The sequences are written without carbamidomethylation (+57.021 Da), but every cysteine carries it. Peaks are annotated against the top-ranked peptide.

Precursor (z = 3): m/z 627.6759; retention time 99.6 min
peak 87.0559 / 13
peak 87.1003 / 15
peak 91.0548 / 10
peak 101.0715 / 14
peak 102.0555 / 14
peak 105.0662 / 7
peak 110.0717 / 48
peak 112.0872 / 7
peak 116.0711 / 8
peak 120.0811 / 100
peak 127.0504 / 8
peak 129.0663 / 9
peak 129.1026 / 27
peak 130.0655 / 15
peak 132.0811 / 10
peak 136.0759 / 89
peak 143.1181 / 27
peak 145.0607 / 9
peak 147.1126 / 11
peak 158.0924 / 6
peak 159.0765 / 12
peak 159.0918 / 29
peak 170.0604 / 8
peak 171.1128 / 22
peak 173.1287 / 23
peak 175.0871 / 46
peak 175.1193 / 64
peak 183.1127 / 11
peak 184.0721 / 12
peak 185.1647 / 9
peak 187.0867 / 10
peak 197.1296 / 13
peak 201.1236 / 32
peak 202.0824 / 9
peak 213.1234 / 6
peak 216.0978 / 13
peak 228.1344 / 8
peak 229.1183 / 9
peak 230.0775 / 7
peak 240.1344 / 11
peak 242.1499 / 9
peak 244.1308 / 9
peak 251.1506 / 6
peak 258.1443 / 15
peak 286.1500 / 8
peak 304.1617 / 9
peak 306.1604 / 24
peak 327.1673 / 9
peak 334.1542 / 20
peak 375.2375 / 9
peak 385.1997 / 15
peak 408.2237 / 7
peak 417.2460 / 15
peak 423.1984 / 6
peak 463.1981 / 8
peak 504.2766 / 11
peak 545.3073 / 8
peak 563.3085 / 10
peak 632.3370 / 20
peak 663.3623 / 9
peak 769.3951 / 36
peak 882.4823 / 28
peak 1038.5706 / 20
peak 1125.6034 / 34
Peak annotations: 175.1193 [y1], 375.2375 [y3], 504.2766 [y4], 632.3370 [y5], 769.3951 [y6], 385.1997 [y6^2], 882.4823 [y7], 1038.5706 [y9], 1125.6034 [y10], 563.3085 [y10^2], 663.3623 [y12^2], 129.0663 [b2], 242.1499 [b3], 158.0924 [y1-NH3], 244.1308 [y4-NH3^2], 101.0715 [a2], 184.0721 [internal GSG-H2O], 202.0824 [internal GSG], 228.1344 [internal GLG], 240.1344 [internal LGS-H2O], 258.1443 [internal LGS], 102.0555 [immonium E], 110.0717 [immonium H], 112.0872 [immonium R-NH3]
Sequence: AGLGSGLSLSGVIHQELSR
Confidence: 99%
Modifications: none; Molecular formula: C80H137N25O27; Calculated monoisotopic mass: 1880.0116 Da; Matched intensity: 37%; Backbone bonds with an ion: 11 of 18; Residues the ladder does not order: A1-G2, G4-L7, S8-L9, G11-V12, L17-S18

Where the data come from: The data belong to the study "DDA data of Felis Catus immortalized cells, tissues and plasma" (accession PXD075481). Source organism: Felis catus. Sample conditions: material: brain tissue; health: healthy. Digestion: trypsin. The instrument in this experiment was Q Exactive HF; ions were fragmented by HCD.